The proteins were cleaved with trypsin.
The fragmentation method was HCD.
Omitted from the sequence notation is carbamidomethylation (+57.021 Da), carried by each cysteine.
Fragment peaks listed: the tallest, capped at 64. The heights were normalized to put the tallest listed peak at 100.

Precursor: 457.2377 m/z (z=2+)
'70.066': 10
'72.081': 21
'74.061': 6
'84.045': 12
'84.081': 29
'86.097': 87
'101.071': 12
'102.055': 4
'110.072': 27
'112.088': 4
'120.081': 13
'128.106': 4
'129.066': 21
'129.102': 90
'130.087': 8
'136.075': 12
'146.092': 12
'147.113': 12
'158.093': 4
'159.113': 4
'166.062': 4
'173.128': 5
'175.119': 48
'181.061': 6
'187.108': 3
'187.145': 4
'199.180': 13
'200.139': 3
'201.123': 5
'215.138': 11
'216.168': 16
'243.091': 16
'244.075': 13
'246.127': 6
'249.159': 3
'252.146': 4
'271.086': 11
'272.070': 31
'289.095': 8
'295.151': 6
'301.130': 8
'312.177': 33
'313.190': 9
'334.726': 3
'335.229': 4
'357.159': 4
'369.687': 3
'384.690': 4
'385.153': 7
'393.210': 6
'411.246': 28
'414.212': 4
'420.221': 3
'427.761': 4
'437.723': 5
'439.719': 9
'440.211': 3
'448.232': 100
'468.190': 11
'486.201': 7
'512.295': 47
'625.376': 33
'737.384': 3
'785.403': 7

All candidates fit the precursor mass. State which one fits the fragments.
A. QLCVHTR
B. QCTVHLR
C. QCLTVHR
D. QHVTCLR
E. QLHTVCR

The answer is C.

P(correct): 99%
Assigned peaks: imm V (72.081), imm T (74.061), imm Q-NH3 (84.045), imm L/I (86.097), a1 (101.071), imm H (110.072), imm R-NH3 (112.088), y1-NH3 (158.093), int TV-CO (173.128), y1 (175.119), int LT-CO (187.145), int TV (201.123), int LT (215.138), b2-H2O (271.086), b2-NH3 (272.070), b2 (289.095), y2-NH3 (295.151), y2 (312.177), y5++ (313.190), y6-NH3++ (384.690), b3-NH3 (385.153), y6++ (393.210), y3 (411.246), p-H2O++ (448.232), b4-NH3 (486.201), y4 (512.295), y5 (625.376), y6 (785.403)